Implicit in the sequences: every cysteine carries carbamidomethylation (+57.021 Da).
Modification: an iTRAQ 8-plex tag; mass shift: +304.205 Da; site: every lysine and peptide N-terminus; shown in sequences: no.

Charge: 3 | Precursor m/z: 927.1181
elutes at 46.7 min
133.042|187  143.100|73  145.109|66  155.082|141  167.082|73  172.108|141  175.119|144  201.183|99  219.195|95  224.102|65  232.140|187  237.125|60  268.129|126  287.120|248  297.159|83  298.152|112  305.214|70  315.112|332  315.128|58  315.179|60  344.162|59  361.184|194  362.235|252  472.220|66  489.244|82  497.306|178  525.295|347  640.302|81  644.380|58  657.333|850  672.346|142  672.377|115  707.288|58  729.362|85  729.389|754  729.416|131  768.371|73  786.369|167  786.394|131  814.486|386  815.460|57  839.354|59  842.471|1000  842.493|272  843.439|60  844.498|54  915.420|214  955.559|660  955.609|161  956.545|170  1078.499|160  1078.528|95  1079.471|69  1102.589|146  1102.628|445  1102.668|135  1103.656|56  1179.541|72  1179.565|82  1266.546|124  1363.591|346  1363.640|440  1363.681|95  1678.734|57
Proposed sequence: GYFGLIFPGCPSTYEEPAQEGR [almost certain]
Modifications: only the fixed ones
Elemental formula: C119[13C]7H183N30[15N]O38S
Calculated monoisotopic mass: 2778.3266 Da
Matched intensity: 65%
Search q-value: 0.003
Order taken from the database: P8-C10, P17-A18
Annotation:
133.042	imm(C(cam))
155.082	int(PG)
175.119	y1
232.140	y2
297.159	int(PAQ)
305.214	cleaved tag
315.112	int(PGC)
315.128	int(QEG)
344.162	y3-NH3
361.184	y3
362.235	b1
472.220	y4-NH3
489.244	y4
497.306	a2
525.295	b2
640.302	y6-NH3
644.380	a3
657.333	y6
672.377	b3
707.288	int(PSTYEE)
729.389	b4
768.371	y7-H2O
786.369	y7
839.354	y15++
842.471	b5
915.420	y8
955.559	b6
1078.499	y9
1102.628	b7
1179.541	y10
1266.546	y11
1363.591	y12

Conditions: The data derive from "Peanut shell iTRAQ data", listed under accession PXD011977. The biological material was derived from Arachis hypogaea. Sample details: run type: fraction series; material: shell; extract: high-pH reversed-phase peptide fraction; itraq channels: mixed treatment conditions. The protease here was trypsin. MS used: TripleTOF 5600.